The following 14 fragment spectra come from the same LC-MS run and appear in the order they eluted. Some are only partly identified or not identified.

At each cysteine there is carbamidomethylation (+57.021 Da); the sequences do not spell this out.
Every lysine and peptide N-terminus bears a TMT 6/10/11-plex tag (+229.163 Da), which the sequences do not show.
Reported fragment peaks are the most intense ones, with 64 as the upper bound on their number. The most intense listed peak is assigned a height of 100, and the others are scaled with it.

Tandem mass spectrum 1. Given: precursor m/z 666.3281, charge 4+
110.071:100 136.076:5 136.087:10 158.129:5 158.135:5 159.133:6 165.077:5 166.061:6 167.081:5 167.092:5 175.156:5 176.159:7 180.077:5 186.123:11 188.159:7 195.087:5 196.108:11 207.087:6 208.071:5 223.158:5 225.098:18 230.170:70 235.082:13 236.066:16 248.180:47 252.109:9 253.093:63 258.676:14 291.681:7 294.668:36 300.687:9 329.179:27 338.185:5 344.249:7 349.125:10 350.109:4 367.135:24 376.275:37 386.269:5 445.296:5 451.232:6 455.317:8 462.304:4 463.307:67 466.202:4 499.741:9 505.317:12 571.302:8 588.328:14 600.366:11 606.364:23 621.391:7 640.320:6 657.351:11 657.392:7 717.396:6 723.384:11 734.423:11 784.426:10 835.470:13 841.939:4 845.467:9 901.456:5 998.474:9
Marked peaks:
376.275,y1 +K
463.307,y2 +S
600.366,y3 +H
300.687,y3++
657.392,y4 +G
845.467,y6 +ST
386.269,b1 +R
588.328,b3 +SD
294.668,b3++
338.185,b4++ +S
901.456,b6 +PE
451.232,b6++
445.296,y2-H2O
291.681,y3-H2O++
571.302,b3-NH3
657.351,b4-H2O
329.179,b4-H2O++
998.474,b7-NH3
499.741,b7-NH3++
167.092,GH-CO internal
195.087,GH internal
207.087,HS-H2O internal
225.098,HS internal
110.071,imm H
136.076,imm Y
230.170,cleaved tag
Proposed sequence: RSDSPENKYS[+79.9663]DSTGHSK (low); alternatively RSDS[+79.9663]PENKYSDSTGHSK (very low); alternatively RSDSPENKY[+79.9663]SDSTGHSK (very low)
These differ only in where the modification sits.
Protein: WW domain-containing adapter protein with coiled-coil (WAC, Q9BTA9)

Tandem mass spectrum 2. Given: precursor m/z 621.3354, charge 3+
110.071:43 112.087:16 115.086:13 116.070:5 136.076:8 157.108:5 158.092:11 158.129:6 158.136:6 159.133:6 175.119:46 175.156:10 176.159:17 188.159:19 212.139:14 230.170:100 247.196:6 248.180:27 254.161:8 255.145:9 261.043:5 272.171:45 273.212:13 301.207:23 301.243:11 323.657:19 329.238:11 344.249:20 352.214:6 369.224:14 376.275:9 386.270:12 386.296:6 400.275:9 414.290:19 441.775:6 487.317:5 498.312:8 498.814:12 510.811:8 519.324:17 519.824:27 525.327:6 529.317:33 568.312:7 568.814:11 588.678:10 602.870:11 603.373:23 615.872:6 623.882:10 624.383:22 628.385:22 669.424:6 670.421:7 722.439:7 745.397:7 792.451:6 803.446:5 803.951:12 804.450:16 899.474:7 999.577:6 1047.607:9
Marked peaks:
175.119,y1 +R
272.171,y2 +P
329.238,b1 +V
400.275,b2 +A
529.317,b3 +E
628.385,b4 +V
157.108,y1-H2O
158.092,y1-NH3
254.161,y2-H2O
255.145,y2-NH3
999.577,y7-H3PO4
301.243,a1
588.678,prec-H3PO4+++
110.071,imm H
112.087,imm R-NH3
230.170,cleaved tag
Proposed sequence: VAEVHTAKES[+79.9663]PR (high); alternatively VAEVHT[+79.9663]AKESPR (very low)
These differ only in where the modification sits.
Calculated mass: 1860.9865 Da; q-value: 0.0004; Protein: Cytoplasmic dynein 2 intermediate chain 1 (DYNC2I1, Q8WVS4); Order not shown by the fragments: H5-S10

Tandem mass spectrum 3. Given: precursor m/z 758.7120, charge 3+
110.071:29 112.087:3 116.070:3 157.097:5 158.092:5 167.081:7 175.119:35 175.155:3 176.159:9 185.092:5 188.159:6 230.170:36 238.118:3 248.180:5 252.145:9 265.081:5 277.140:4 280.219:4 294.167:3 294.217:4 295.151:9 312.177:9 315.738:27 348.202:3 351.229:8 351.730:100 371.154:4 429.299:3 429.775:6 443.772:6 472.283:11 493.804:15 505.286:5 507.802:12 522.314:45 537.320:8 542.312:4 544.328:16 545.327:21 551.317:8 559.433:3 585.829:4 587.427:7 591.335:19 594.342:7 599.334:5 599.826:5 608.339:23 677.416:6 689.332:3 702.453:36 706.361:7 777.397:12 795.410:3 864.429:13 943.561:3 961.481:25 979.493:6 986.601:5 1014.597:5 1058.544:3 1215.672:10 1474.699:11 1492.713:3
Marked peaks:
175.119,y1 +R
312.177,y2 +H
522.314,y4 +PL
587.427,b1 +K
294.217,b1++
702.453,b2 +D
351.730,b2++
443.772,b4++ +PS
943.561,b5 +G
472.283,b5++
1014.597,b6 +A
507.802,b6++
551.317,b7++ +S
1215.672,b8 +N
608.339,b8++
158.092,y1-NH3
294.167,y2-H2O
295.151,y2-NH3
505.286,y4-NH3
591.335,y5-H3PO4
706.361,y6-H3PO4
777.397,y7-H3PO4
864.429,y8-H3PO4
961.481,y9-H3PO4
689.332,y14-H3PO4++
1474.699,y15-H3PO4
542.312,b7-H2O++
599.334,b8-H2O++
599.826,b8-NH3++
559.433,a1
986.601,a6
157.097,PS-CO internal
167.081,PS-H2O internal
185.092,PS internal
348.202,PLH internal
371.154,PSAD internal
110.071,imm H
112.087,imm R-NH3
230.170,cleaved tag
Proposed sequence: KDPSGASNPSADS[+79.9663]PLHR (very high)
Calculated mass: 2273.1207 Da; Protein: Hepatocyte nuclear factor 3-alpha (FOXA1, P55317); Order not shown by the fragments: P3-S4, P9-S13, P14-L15

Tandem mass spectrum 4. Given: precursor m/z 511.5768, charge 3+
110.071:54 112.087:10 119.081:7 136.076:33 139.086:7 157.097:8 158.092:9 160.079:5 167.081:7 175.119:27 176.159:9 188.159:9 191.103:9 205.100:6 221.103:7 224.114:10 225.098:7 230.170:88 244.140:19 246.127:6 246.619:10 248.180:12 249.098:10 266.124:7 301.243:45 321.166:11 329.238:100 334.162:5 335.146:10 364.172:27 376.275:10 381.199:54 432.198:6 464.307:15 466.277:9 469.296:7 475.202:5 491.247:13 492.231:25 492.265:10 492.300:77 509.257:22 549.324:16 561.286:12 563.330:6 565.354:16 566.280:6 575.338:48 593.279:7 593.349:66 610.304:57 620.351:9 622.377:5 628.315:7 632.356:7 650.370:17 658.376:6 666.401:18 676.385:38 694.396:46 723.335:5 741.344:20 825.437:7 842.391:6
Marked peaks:
175.119,y1 +R
329.238,b1 +V
492.300,b2 +Y
593.349,b3 +T
694.396,b4 +T
825.437,b5 +M
158.092,y1-NH3
244.140,y2-H3PO4
381.199,y3-H3PO4
191.103,y3-H3PO4++
509.257,y4-H3PO4
610.304,y5-H3PO4
741.344,y6-H3PO4
842.391,y7-H3PO4
575.338,b3-H2O
676.385,b4-H2O
301.243,a1
464.307,a2
565.354,a3
666.401,a4
266.124,QH internal
110.071,imm H
112.087,imm R-NH3
136.076,imm Y
230.170,cleaved tag
Proposed sequence: VYTTMTQHS[+79.9663]R (very high)
Calculated mass: 1531.7057 Da; Protein: Protein AHNAK2 (AHNAK2, Q8IVF2); Order not shown by the fragments: T6-S9

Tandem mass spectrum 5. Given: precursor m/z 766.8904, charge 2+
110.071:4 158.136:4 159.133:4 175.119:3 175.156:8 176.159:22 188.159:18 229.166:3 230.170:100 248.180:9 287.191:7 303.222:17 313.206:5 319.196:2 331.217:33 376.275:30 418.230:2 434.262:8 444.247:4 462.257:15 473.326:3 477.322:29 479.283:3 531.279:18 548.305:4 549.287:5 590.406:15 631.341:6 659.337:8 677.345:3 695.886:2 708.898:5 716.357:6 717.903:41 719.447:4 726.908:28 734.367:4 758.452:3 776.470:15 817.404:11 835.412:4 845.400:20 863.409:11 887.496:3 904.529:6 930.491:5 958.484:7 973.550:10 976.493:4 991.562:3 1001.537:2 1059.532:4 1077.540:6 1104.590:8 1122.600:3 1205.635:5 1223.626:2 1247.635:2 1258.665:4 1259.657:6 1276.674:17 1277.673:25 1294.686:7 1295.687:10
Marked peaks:
376.275,y1 +K
477.322,y2 +T
590.406,y3 +I
719.447,y4 +E
776.470,y5 +G
904.529,y6 +Q
331.217,b1 +T
462.257,b2 +M
758.452,y5-H2O
887.496,y6-NH3
973.550,y7-H3PO4
1104.590,y8-H3PO4
444.247,b2-H2O
531.279,b3-H3PO4
659.337,b4-H3PO4
716.357,b5-H3PO4
845.400,b6-H3PO4
958.484,b7-H3PO4
1059.532,b8-H3PO4
303.222,a1
434.262,a2
717.903,prec-H3PO4++
230.170,cleaved tag
Proposed sequence: TMS[+79.9663]QGEITK (very high)
Calculated mass: 1531.7723 Da; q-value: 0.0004; Protein: Unconventional myosin-IXa (MYO9A, B2RTY4); Order not shown by the fragments: none

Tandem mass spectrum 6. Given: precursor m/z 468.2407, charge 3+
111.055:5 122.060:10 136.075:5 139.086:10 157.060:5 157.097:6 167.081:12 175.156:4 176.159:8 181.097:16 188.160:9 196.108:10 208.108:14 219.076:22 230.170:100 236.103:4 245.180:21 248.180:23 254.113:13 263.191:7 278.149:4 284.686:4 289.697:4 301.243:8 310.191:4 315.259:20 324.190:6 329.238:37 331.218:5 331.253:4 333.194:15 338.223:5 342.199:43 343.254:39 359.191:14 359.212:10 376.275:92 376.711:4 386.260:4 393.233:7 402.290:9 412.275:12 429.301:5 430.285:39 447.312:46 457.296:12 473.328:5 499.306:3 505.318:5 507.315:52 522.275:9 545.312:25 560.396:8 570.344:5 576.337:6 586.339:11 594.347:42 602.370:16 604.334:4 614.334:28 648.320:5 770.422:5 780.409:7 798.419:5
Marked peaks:
376.275,y1 +K
507.315,y2 +M
594.347,y3 +S
343.254,b1 +L
430.285,b2 +S
545.312,b3 +D
576.337,y3-H2O
412.275,b2-H2O
614.334,b4-H3PO4
798.419,b6-H3PO4
315.259,a1
402.290,a2
230.170,cleaved tag
Proposed sequence: LSDS[+79.9663]PSMK (very high)
Calculated mass: 1401.6981 Da; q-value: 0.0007; Protein: Polymerase delta-interacting protein 3 (POLDIP3, Q9BY77); Order not shown by the fragments: S4-P5

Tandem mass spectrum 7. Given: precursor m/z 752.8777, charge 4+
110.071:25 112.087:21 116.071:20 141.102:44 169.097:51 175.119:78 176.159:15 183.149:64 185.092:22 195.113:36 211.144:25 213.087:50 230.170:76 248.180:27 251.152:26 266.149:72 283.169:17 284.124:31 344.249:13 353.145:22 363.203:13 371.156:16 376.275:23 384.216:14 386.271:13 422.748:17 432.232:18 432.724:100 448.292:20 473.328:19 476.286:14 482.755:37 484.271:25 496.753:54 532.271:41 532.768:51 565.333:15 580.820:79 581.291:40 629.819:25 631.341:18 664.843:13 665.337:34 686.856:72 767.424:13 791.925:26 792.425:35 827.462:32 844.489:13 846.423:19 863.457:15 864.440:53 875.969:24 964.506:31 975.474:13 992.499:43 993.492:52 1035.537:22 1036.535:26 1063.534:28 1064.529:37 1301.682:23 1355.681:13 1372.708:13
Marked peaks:
175.119,y1 +R
565.333,y4 +PHR
283.169,y4++
386.271,b1 +R
251.152,b2++ +D
863.457,b5 +FTN
432.232,b5++
992.499,b6 +E
496.753,b6++
1063.534,b7 +A
532.271,b7++
664.843,b10++ +PPA
844.489,y7-H3PO4
422.748,y7-H3PO4++
580.820,y11-H3PO4++
1372.708,y13-H3PO4
686.856,y13-H3PO4++
791.925,y15-H3PO4++
484.271,b2-NH3
631.341,b3-NH3
846.423,b5-NH3
975.474,b6-NH3
964.506,a6
1035.537,a7
266.149,APP internal
284.124,PDA internal
363.203,PPAP internal
371.156,PDAS internal
476.286,PPAPL internal
581.291,PLPDAS internal
110.071,imm H
112.087,imm R-NH3
230.170,cleaved tag
792.425,y15-H3PO4++ iso1
1036.535,a7 iso1
1064.529,b7 iso1
Proposed sequence: RDFTNEAPPAPLPDASASPLS[+79.9663]PHRR (high)
Calculated mass: 3007.4868 Da; Protein: Myosin phosphatase Rho-interacting protein (MPRIP, Q6WCQ1); Order not shown by the fragments: F3-N5, P8-A10, P11-S21, P22-R24

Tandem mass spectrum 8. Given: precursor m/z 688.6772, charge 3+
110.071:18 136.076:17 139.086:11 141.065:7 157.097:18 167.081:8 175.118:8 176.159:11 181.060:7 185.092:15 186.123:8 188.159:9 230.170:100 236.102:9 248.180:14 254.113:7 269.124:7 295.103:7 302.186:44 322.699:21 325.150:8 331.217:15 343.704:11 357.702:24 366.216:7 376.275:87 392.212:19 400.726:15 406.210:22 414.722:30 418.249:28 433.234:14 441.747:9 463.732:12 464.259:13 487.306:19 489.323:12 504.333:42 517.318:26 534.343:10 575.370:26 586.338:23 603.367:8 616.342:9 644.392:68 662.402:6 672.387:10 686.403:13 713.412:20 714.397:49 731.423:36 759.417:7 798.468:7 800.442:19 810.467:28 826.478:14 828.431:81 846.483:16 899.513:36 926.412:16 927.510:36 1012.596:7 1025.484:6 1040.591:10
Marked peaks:
376.275,y1 +K
504.333,y2 +Q
575.370,y3 +A
463.732,y6++ +PSS[+79.9663]
331.217,b1 +T
418.249,b2 +S
517.318,b3 +V
926.412,b6 +S[+79.9663]QN
1025.484,b7 +V
487.306,y2-NH3
644.392,y4-H3PO4
322.699,y4-H3PO4++
731.423,y5-H3PO4
366.216,y5-H3PO4++
586.338,b4-H3PO4
714.397,b5-H3PO4
927.510,b7-H3PO4
1040.591,b8-H3PO4
489.323,a3
157.097,PS-CO internal
167.081,PS-H2O internal
185.092,PS internal
230.170,cleaved tag
Proposed sequence: TSVS[+79.9663]QNVIPSS[+79.9663]AQK (low); alternatively TSVS[+79.9663]QNVIPS[+79.9663]SAQK (very low)
These differ only in where the modification sits.
Protein: Centromere protein C (CENPC, Q03188)

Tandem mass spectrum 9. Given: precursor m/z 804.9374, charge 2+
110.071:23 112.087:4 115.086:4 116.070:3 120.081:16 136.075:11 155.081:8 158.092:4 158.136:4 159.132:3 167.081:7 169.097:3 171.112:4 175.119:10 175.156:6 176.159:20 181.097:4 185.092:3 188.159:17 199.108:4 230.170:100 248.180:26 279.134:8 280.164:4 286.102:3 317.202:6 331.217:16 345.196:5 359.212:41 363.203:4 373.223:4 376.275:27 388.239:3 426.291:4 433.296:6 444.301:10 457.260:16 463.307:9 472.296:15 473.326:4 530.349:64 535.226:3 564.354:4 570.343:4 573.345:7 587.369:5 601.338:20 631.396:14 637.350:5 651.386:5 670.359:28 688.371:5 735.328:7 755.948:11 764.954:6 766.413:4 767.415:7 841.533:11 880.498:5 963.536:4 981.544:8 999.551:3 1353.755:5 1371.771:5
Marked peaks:
376.275,y1 +K
433.296,y2 +G
530.349,y3 +P
631.396,y4 +T
841.533,y6 +PL
359.212,b1 +E
472.296,b2 +L
601.338,b3 +E
670.359,b4-H3PO4
767.415,b5-H3PO4
880.498,b6-H3PO4
981.544,b7-H3PO4
331.217,a1
444.301,a2
573.345,a3
755.948,prec-H3PO4++
155.081,PG internal
171.112,TP-CO internal
181.097,TP-H2O internal
199.108,TP internal
230.170,cleaved tag
Proposed sequence: ELES[+79.9663]PLTPGK (very high)
Calculated mass: 1607.8577 Da; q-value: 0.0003; Protein: Zinc finger protein 609 (ZNF609, O15014); Order not shown by the fragments: P5-L6

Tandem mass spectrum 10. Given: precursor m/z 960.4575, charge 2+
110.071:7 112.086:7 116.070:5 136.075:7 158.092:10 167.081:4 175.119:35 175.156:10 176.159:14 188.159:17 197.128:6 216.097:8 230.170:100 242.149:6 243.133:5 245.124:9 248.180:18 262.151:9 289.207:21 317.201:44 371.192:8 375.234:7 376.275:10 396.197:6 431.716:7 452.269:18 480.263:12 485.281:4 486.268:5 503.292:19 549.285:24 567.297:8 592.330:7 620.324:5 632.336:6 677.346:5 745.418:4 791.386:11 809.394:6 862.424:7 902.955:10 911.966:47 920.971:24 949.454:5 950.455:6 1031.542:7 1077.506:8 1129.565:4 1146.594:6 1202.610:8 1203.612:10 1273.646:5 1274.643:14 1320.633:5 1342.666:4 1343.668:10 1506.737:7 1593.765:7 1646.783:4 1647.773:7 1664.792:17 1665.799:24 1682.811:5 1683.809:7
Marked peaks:
175.119,y1 +R
262.151,y2 +S
375.234,y3 +L
503.292,y4 +Q
632.336,y5 +E
745.418,y6 +L
1031.542,y9 +ASQ
1202.610,y11 +GN
1273.646,y12 +A
317.201,b1 +S
480.263,b2 +Y
158.092,y1-NH3
245.124,y2-NH3
485.281,y4-H2O
486.268,y4-NH3
1342.666,y13-H3PO4
549.285,b3-H3PO4
620.324,b4-H3PO4
677.346,b5-H3PO4
791.386,b6-H3PO4
862.424,b7-H3PO4
949.454,b8-H3PO4
1077.506,b9-H3PO4
289.207,a1
452.269,a2
371.192,QLE internal
112.086,imm R-NH3
136.075,imm Y
230.170,cleaved tag
950.455,b8-H3PO4 iso1
1203.612,y11 iso1
Proposed sequence: SYS[+79.9663]AGNASQLEQLSR (very high)
Calculated mass: 1918.8989 Da; Protein: KN motif and ankyrin repeat domain-containing protein 1 (KANK1, Q14678); Order not shown by the fragments: G5-N6, A7-Q9

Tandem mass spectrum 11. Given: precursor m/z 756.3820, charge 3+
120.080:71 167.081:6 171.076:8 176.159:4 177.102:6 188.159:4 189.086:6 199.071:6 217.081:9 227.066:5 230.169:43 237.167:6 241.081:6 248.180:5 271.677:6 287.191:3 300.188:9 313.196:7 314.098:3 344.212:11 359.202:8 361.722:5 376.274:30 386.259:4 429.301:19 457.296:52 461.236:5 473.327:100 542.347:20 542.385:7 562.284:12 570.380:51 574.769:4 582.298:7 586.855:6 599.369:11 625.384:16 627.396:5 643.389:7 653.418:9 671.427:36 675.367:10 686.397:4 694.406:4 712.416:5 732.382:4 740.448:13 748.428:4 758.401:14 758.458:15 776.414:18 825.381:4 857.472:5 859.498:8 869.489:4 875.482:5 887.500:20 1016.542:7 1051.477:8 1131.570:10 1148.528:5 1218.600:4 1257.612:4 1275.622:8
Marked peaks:
376.274,y1 +K
473.327,y2 +P
237.167,y2++
570.380,y3 +P
671.427,y4 +T
758.401,y12++
287.191,b1 +G
344.212,b2 +G
653.418,y4-H2O
230.169,cleaved tag
Proposed sequence: GGQLS[+79.9663]PVCNGGIM[+15.9949]TPPK (high)
Calculated mass: 2266.1257 Da; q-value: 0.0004; Protein: G1/S-specific cyclin-E2 (CCNE2, O96020); Order not shown by the fragments: Q3-S5, P6-M13

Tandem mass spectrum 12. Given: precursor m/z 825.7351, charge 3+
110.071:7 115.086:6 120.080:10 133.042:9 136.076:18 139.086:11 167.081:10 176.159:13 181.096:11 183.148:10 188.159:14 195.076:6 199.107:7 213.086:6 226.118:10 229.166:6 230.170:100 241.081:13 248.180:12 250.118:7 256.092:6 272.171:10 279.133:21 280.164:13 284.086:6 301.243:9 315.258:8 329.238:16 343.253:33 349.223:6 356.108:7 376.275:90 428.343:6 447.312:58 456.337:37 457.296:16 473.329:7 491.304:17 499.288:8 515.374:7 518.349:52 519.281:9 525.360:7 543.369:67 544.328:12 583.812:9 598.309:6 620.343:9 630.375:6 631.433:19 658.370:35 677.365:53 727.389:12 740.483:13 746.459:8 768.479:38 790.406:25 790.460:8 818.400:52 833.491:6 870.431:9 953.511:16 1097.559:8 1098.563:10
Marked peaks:
376.275,y1 +K
491.304,y2 +D
620.343,y3 +E
677.365,y4 +G
953.511,y6 +YL
329.238,b1 +V
457.296,b2 +Q
544.328,b3 +S
658.370,b4 +N
818.400,b5 +C
1097.559,b8-H3PO4
301.243,a1
630.375,a4
790.406,a5
133.042,imm C(cam)
136.076,imm Y
230.170,cleaved tag
1098.563,b8-H3PO4 iso1
Proposed sequence: VQSNCPLS[+79.9663]PTEYLGEDK (high)
Calculated mass: 2474.1806 Da; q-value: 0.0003; Protein: von Willebrand factor A domain-containing protein 5A (VWA5A, O00534); Order not shown by the fragments: P6-E11, Y12-L13

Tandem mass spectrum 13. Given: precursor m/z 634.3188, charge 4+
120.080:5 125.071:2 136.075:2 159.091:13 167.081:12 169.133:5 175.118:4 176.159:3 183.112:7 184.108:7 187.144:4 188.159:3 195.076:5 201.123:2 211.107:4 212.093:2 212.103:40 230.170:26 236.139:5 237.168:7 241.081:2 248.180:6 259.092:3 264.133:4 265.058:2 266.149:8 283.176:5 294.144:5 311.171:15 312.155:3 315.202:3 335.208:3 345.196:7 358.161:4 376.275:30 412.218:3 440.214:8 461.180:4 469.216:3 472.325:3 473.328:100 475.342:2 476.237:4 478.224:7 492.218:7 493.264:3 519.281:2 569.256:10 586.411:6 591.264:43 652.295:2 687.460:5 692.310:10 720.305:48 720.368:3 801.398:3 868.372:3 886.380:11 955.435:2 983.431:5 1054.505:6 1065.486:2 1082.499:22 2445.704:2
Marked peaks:
376.275,y1 +K
473.328,y2 +P
237.168,y2++
586.411,y3 +L
687.460,y4 +T
345.196,b1 +D
476.237,b2 +M
591.264,b3 +D
720.305,b4 +E
886.380,b6-H3PO4
983.431,b7-H3PO4
1082.499,b8-H3PO4
692.310,a4
183.112,VT-H2O internal
184.108,PN-CO internal
201.123,VT internal
212.103,PN internal
241.081,EE-H2O internal
259.092,EE internal
265.058,PS[+79.9663] internal
311.171,VPN internal
358.161,VEE internal
440.214,PNVE internal
461.180,PS[+79.9663]PV internal
569.256,PNVEE internal
230.170,cleaved tag
Proposed sequence: DMDEPS[+79.9663]PVPNVEEVTLPK (very high)
Calculated mass: 2533.2429 Da; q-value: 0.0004; Protein: SWI/SNF complex subunit SMARCC2 (SMARCC2, Q8TAQ2); Order not shown by the fragments: P5-V14

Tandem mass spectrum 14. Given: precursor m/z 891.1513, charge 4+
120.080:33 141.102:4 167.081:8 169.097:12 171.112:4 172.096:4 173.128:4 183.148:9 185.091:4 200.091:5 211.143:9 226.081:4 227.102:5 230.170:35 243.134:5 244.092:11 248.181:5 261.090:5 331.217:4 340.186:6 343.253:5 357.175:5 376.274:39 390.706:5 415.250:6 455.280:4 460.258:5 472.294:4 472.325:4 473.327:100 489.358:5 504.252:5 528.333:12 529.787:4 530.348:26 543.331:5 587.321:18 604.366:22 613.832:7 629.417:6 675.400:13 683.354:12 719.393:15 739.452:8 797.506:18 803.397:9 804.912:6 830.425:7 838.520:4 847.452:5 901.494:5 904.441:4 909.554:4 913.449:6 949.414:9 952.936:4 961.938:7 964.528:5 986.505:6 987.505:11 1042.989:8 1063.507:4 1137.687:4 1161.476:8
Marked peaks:
376.274,y1 +K
473.327,y2 +P
604.366,y3 +M
719.393,y4 +D
847.452,y5 +Q
343.253,b1 +L
472.294,b2 +E
587.321,b3 +D
803.397,b5 +SE
529.787,b7++ +VR
830.425,y5-NH3
613.832,b9-H3PO4++
961.938,b15-H3PO4++
171.112,VA internal
244.092,QD internal
261.090,EM internal
357.175,LQD internal
120.080,imm F
230.170,cleaved tag
Proposed sequence: LEDSEVRS[+79.9663]VAS[+79.9663]NQSEMEFSSLQDMPK (low); alternatively LEDSEVRS[+79.9663]VASNQS[+79.9663]EMEFSSLQDMPK (very low); alternatively LEDSEVRSVAS[+79.9663]NQS[+79.9663]EMEFSSLQDMPK (very low)
These differ only in where the modification sits.

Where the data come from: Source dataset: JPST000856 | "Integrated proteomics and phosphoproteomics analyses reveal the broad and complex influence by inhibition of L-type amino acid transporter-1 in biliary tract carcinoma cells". The sample is from Homo sapiens. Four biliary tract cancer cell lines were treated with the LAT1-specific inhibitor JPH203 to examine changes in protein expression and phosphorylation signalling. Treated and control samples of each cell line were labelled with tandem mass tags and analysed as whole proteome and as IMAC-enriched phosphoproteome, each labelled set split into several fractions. Recorded for this sample: strain: KKU-100; material: biliary tract cancer cells; extract: IMAC phosphopeptide enrichment. Protein digestion was performed with trypsin. The mass spectrometer used for acquisition was Q Exactive.